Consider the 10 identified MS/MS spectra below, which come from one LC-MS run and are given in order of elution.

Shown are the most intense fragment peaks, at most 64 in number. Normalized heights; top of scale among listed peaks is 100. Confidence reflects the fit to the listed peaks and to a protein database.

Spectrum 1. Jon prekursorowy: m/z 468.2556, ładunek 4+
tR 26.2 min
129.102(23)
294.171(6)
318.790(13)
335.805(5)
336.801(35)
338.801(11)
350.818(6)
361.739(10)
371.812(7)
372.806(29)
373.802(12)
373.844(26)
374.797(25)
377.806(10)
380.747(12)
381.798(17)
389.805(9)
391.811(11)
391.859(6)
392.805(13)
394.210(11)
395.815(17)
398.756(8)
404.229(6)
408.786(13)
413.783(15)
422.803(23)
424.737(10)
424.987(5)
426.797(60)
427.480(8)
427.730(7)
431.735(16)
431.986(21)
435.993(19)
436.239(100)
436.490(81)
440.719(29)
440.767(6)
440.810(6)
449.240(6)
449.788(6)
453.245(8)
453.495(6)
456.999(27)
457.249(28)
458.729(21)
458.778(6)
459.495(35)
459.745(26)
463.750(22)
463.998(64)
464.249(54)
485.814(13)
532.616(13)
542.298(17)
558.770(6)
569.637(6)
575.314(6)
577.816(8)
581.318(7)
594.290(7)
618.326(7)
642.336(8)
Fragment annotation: 294.171 y4^2+, 394.210 y6^2+, 458.729 y7^2+, 558.770 y9^2+, 594.290 y10^2+, 435.993 y14^4+, 542.298 b9^2+, 577.816 b10^2+, 642.336 b11^2+, 575.314 b14^3+, 463.750 precursor-H2O^4+, 463.998 precursor-NH3^4+, 464.249 precursor-NH3^4+ M+1
Candidate: EKLRRAAEEAERQRQ (almost certain)
Share of listed intensity explained: 22%
Protein: Hepatocyte growth factor-regulated tyrosine kinase substrate (HGS, O14964)
Precursor neutral mass: 1868.993 Da

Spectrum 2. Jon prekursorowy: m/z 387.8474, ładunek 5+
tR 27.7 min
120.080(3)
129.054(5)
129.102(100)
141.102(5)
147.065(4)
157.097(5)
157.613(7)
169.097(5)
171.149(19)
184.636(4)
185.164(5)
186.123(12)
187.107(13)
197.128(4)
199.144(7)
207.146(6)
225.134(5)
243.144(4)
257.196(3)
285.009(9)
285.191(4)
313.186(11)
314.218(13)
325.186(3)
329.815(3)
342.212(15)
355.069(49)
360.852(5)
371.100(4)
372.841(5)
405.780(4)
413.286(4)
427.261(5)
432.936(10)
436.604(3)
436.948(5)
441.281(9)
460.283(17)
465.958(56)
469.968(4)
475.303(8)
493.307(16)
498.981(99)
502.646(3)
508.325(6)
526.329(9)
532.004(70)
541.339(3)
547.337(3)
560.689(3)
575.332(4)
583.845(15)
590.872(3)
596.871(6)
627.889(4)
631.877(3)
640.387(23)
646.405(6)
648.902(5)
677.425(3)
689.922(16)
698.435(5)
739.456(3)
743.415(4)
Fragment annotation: 187.107 y2, 743.415 y7, 648.902 y11^2+, 432.936 y11^3+, 698.435 y12^2+, 465.958 y12^3+, 498.981 y13^3+, 532.004 y14^3+, 186.123 b2, 243.144 b3, 342.212 b4, 441.281 b5, 583.845 y10-NH3^2+, 640.387 y11-NH3^2+, 689.922 y12-NH3^2+, 739.456 y13-NH3^2+, 169.097 b2-NH3, 225.134 b3-H2O, 325.186 b4-NH3, 314.218 a4, 413.286 a5, 129.102 int GV-CO, 157.097 int GV, 171.149 int VV-CO, 199.144 int VV, 285.191 int KGV
Candidate: GKGVVVVIKRRSGQRKPA (highly likely)
Share of listed intensity explained: 68%
Protein: Large ribosomal subunit protein eL28 (RPL28, P46779)
Precursor neutral mass: 1934.201 Da

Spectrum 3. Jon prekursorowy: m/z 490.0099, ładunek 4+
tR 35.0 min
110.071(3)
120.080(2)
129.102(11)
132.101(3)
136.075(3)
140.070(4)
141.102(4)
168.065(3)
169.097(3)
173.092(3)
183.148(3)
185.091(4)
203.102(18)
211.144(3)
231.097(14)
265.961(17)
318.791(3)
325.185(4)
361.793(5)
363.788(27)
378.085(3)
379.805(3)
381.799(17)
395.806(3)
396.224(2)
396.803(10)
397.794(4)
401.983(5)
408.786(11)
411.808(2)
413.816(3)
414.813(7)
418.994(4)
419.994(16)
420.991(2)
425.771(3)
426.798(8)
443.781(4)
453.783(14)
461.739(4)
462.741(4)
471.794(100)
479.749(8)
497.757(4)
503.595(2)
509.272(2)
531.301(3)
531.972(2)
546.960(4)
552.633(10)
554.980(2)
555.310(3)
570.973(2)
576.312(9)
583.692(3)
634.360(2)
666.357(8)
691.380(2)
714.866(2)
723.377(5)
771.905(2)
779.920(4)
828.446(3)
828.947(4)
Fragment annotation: 132.101 y1, 666.357 y11^2+, 779.920 y13^2+, 828.446 y14^2+, 552.633 y14^3+, 576.312 y15^3+, 231.097 b2, 634.360 y11-CH4SO^2+, 714.866 y12-NH3^2+, 203.102 a2, 828.947 y14^2+ M+1
Candidate: TEAPLNPKANREKM(+15.99)TQI (highly likely)
Share of listed intensity explained: 17%
Precursor neutral mass: 1956.010 Da

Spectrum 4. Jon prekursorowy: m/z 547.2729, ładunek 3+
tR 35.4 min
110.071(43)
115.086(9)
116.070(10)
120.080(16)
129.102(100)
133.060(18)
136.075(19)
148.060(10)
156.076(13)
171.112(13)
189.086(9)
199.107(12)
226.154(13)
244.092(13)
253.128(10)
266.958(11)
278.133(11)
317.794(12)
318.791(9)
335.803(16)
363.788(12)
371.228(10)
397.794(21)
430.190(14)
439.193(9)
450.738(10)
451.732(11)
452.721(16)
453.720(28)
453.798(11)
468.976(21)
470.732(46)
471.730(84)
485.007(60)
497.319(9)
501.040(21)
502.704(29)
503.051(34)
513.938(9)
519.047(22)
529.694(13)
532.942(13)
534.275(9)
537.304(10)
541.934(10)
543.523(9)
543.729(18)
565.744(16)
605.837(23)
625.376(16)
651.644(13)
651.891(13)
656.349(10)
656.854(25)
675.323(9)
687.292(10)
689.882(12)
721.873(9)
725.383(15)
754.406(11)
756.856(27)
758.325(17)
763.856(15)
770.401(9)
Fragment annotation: 148.060 y1, 687.292 y6, 758.325 y7, 763.856 y13^2+, 497.319 b4, 625.376 b5, 439.193 y4-H2O, 110.071 immonium H
Candidate: INRLQQEATEHATE (highly likely)
Share of listed intensity explained: 11%
Protein: EMILIN-1 (EMILIN1, Q9Y6C2)
Precursor neutral mass: 1638.797 Da

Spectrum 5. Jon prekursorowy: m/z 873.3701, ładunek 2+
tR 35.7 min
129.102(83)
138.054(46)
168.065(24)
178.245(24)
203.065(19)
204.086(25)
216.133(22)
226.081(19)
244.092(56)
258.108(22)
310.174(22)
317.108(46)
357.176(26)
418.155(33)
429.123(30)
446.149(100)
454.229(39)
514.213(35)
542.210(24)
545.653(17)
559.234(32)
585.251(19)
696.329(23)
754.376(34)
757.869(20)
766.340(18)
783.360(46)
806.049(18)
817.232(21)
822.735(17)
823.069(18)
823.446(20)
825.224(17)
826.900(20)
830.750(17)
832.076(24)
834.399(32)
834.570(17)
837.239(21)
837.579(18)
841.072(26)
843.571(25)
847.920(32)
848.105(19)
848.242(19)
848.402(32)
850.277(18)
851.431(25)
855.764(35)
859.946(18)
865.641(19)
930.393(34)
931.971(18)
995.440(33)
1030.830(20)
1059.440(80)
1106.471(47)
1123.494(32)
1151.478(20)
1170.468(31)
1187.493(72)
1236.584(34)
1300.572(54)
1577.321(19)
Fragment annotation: 310.174 y2, 454.229 y4, 696.329 y6, 783.360 y7, 930.393 y8, 1059.440 y9, 1187.493 y10, 1300.572 y11, 203.065 b2, 317.108 b3, 446.149 b4, 559.234 b5, 766.340 y7-NH3, 995.440 y9-CH4SO, 1123.494 y10-CH4SO, 1170.468 y10-NH3, 585.251 y10-H2O^2+, 1236.584 y11-CH4SO, 429.123 b4-NH3, 542.210 b5-NH3, 418.155 a4, 357.176 int NEL
Candidate: SDNELQEM(+15.99)SNQGSKY (almost certain)
Share of listed intensity explained: 44%
Protein: Clusterin (CLU, P10909)
Precursor neutral mass: 1744.726 Da

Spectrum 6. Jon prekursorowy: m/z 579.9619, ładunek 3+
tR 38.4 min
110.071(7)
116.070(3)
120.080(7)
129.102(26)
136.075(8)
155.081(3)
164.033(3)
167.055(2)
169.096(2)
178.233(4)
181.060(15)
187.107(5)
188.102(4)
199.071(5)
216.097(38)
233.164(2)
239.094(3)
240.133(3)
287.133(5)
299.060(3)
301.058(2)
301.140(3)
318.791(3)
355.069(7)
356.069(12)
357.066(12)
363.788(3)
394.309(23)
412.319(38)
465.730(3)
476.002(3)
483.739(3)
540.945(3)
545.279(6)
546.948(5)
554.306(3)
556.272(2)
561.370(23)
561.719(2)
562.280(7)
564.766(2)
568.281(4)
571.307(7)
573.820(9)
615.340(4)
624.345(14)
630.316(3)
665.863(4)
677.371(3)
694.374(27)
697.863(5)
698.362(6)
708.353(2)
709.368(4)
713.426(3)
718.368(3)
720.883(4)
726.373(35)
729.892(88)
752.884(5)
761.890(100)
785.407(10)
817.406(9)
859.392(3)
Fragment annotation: 713.426 y6, 573.820 y10^2+, 624.345 y11^2+, 697.863 y12^2+, 726.373 y13^2+, 761.890 y14^2+, 216.097 b2, 287.133 b3, 615.340 y11-H2O^2+, 665.863 y12-CH4SO^2+, 694.374 y13-CH4SO^2+, 729.892 y14-CH4SO^2+, 752.884 y14-H2O^2+, 817.406 y15-NH3^2+, 199.071 b2-NH3, 188.102 a2, 136.075 immonium Y, 698.362 y12^2+ M+1
Candidate: SQAGM(+15.99)TGYGRPRQIIS (highly likely)
Share of listed intensity explained: 55%
Protein: Transgelin (TAGLN, Q01995)
Precursor neutral mass: 1736.864 Da

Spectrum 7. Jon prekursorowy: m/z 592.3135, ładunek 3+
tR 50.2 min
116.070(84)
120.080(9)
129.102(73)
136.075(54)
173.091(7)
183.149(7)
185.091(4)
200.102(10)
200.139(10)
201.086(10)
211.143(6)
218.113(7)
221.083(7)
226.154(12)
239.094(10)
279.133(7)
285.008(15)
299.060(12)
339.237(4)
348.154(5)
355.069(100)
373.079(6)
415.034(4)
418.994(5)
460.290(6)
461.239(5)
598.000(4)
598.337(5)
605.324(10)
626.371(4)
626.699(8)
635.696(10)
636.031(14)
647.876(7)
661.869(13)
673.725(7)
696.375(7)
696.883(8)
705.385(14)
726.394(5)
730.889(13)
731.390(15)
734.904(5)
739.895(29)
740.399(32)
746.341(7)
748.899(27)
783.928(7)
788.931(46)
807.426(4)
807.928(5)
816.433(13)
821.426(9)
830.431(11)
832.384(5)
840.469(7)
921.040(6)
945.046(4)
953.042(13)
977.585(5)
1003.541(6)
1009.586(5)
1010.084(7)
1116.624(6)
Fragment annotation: 116.070 y1, 279.133 y2, 460.290 b4, 605.324 b10^2+, 661.869 b11^2+, 705.385 b12^2+, 748.899 b13^2+, 830.431 b14^2+, 348.154 y3-H2O, 696.375 b12-H2O^2+, 739.895 b13-H2O^2+, 821.426 b14-H2O^2+, 120.080 immonium F, 136.075 immonium Y, 696.883 b12-H2O^2+ M+1, 740.399 b13-H2O^2+ M+1
Candidate: LAKFHVDRNQLSSYP (highly likely)
Share of listed intensity explained: 37%
Protein: Chondroadherin (CHAD, O15335)
Precursor neutral mass: 1773.919 Da

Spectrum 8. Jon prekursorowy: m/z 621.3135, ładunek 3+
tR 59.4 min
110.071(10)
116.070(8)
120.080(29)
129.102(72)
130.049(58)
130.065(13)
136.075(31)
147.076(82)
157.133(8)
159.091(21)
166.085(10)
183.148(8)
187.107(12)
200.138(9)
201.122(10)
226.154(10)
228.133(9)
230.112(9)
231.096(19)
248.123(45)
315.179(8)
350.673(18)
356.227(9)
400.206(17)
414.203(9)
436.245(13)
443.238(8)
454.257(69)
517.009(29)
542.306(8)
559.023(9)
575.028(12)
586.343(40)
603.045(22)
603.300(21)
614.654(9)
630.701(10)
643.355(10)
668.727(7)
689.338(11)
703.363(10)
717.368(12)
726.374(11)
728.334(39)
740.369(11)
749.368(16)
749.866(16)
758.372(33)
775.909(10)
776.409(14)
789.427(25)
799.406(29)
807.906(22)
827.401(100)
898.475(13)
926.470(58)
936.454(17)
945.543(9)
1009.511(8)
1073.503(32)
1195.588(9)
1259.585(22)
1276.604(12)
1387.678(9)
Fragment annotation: 147.076 y1, 248.123 y2, 789.427 y6, 936.454 y7, 728.334 b6, 827.401 b7, 414.203 b7^2+, 926.470 b8, 1073.503 b9, 1259.585 b10, 1387.678 b11, 758.372 b12^2+, 807.906 b13^2+, 130.049 y1-NH3, 230.112 y2-H2O, 231.096 y2-NH3, 1009.511 b9-CH4SO, 1195.588 b10-CH4SO, 749.368 b12-H2O^2+, 749.866 b12-NH3^2+, 799.406 a7, 898.475 a8, 200.138 int QV-CO, 201.122 int VT, 228.133 int QV, 315.179 int WK, 356.227 int KQV, 443.238 int WKQ, 542.306 int WKQV, 120.080 immonium F, 136.075 immonium Y, 159.091 immonium W
Candidate: SSSRFYVVM(+15.99)WKQVTQ (almost certain)
Share of listed intensity explained: 60%
Precursor neutral mass: 1860.919 Da

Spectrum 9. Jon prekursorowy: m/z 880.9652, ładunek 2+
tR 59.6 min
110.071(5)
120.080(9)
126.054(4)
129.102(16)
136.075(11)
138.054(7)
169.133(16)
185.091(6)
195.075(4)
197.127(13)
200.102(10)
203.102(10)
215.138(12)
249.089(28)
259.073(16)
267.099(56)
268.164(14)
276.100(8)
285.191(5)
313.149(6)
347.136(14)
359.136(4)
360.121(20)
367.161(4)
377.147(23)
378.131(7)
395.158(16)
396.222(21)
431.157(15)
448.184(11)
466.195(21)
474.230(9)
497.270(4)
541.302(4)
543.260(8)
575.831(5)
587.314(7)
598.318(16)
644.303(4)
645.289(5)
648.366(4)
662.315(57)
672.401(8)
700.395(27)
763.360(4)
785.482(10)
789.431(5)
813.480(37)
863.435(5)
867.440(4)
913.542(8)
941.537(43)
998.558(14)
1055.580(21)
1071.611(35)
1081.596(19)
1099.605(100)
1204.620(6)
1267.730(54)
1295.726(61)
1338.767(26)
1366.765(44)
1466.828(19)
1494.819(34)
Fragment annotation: 267.099 y2, 395.158 y3, 466.195 y4, 662.315 y6, 763.360 y7, 474.230 b4, 587.314 b5, 700.395 b6, 813.480 b7, 941.537 b8, 998.558 b9, 1099.605 b10, 1295.726 b12, 648.366 b12^2+, 1366.765 b13, 1494.819 b14, 203.102 y2-CH4SO, 249.089 y2-H2O, 377.147 y3-H2O, 378.131 y3-NH3, 448.184 y4-H2O, 598.318 y6-CH4SO, 644.303 y6-H2O, 645.289 y6-NH3, 1081.596 b10-H2O, 541.302 b10-H2O^2+, 672.401 a6, 785.482 a7, 913.542 a8, 1071.611 a10, 1267.730 a12, 1338.767 a13, 1466.828 a14, 169.133 int PV-CO, 197.127 int PV, 200.102 int AQ, 268.164 int PVA, 276.100 int QM(+15.99), 347.136 int AQM(+15.99), 396.222 int PVAQ, 543.260 int PVAQM(+15.99)
Candidate: SETRILLQGTPVAQM(+15.99)T (almost certain)
Share of listed intensity explained: 83%
Protein: Complement C3 (C3, P01024)
Precursor neutral mass: 1759.916 Da

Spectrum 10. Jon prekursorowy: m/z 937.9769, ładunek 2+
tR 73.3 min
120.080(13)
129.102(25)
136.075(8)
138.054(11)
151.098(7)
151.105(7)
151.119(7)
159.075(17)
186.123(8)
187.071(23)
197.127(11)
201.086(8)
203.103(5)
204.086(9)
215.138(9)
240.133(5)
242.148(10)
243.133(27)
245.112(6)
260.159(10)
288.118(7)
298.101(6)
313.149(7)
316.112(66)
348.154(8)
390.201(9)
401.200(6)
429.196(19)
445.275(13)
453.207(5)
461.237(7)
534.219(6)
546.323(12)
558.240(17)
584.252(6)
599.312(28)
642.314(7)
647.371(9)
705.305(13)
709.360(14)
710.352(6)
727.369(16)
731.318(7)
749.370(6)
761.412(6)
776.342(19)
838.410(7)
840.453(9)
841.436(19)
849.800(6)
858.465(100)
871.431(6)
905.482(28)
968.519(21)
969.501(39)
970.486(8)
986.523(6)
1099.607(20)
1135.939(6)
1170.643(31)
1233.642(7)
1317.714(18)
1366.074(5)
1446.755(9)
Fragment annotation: 260.159 y2, 445.275 y4, 546.323 y5, 647.371 y6, 761.412 y7, 858.465 y8, 986.523 y9, 1099.607 y10, 1170.643 y11, 1317.714 y12, 1446.755 y13, 187.071 b2, 316.112 b3, 429.196 b4, 558.240 b5, 705.305 b6, 776.342 b7, 242.148 y2-H2O, 243.133 y2-NH3, 840.453 y8-H2O, 841.436 y8-NH3, 968.519 y9-H2O, 969.501 y9-NH3, 298.101 b3-H2O, 159.075 a2, 288.118 a3, 401.200 a4, 186.123 int GK, 201.086 int AE, 203.103 int TT, 313.149 int PNT, 348.154 int EFA, 390.201 int LEF, 461.237 int LEFA, 599.312 int PNTTGK, 120.080 immonium F
Candidate: DAELEFAIQPNTTGKQL (almost certain)
Share of listed intensity explained: 72%
Precursor neutral mass: 1873.939 Da

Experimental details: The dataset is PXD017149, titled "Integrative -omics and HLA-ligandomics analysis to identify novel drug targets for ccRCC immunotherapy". Taxon: Homo sapiens. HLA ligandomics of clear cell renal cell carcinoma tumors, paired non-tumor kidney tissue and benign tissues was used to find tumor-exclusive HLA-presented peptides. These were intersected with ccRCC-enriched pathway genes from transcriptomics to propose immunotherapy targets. Experimental condition: material: tumor tissue; clinical group: clear cell renal cell carcinoma; extract: HLA class II peptides (Tü39 and L243 immunoprecipitation). Which protease was used? None; the peptides were measured undigested. Mass spectrometer: LTQ Orbitrap. Fragmentation method: HCD.